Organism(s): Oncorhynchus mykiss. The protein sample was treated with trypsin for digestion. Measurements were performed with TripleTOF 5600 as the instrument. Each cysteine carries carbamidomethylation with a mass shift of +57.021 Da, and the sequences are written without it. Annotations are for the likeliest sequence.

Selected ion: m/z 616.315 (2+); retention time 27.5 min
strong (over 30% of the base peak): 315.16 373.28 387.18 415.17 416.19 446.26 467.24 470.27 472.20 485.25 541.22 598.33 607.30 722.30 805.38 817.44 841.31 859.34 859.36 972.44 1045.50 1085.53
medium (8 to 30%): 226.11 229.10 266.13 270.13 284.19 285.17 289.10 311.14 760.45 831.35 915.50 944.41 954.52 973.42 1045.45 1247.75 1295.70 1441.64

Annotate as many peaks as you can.
y3 = 373.28 | b4 = 415.17 | b5 = 472.20 | parent-H2O++ = 607.30 | b7 = 722.30 | y6 = 760.45 | b8 = 859.36 | y8 = 954.52 | b9 = 972.44 | b10 = 1085.53

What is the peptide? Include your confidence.
YGGHGYSHILK [0.99]